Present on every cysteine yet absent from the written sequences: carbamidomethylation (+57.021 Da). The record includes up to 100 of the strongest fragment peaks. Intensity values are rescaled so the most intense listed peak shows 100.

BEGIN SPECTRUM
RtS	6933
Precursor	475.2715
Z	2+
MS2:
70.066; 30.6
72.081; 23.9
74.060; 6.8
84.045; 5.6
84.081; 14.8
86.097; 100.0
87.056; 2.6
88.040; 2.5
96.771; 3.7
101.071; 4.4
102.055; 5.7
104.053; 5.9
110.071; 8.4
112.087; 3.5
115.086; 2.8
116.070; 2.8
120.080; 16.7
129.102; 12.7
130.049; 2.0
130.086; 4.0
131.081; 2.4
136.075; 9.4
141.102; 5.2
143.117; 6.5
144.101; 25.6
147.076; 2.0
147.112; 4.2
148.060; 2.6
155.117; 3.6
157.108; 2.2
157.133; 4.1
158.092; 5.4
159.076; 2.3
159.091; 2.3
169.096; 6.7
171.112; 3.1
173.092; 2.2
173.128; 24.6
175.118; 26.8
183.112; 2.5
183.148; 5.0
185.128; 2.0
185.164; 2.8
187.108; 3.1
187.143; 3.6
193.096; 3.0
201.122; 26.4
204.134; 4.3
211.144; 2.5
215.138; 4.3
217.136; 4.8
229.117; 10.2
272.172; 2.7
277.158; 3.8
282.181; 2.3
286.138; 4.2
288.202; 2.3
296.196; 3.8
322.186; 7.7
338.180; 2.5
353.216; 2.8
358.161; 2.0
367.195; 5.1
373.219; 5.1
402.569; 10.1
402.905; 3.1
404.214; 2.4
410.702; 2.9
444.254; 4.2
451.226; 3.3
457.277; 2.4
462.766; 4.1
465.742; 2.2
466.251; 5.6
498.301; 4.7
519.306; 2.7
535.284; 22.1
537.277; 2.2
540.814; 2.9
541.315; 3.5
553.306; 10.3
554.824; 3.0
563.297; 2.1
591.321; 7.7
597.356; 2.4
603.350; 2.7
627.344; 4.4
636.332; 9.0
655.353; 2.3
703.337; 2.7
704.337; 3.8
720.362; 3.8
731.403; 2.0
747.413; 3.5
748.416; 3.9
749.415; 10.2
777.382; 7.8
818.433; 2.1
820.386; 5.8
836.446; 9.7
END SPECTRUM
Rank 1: LSLTPAYGK, near certain
Mods: none
Molecular formula: C44H72N10O13
Calculated monoisotopic mass: 948.5280 Da
Share of listed intensity explained: 44%
Backbone bonds with an ion: 7 of 8
Measured neutral mass: 948.528 Da
Fragment annotation: imm(P) = 70.066, imm(T) = 74.060, imm(K-NH3) = 84.081, imm(L/I) = 86.097, y1-H2O = 129.102, y1-NH3 = 130.086, imm(Y) = 136.075, y1 = 147.112, a2 = 173.128, b2-H2O = 183.112, y2-NH3 = 187.108, b2 = 201.122, y2 = 204.134, b3-H2O = 296.196, y3 = 367.195, y5 = 535.284, y6 = 636.332, y7-H2O = 731.403, y7 = 749.415, y8-H2O = 818.433, y8 = 836.446

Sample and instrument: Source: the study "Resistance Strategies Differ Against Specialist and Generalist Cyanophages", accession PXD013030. Digestion protease: trypsin. Tandem mass spectra were obtained on Q Exactive by means of HCD fragmentation.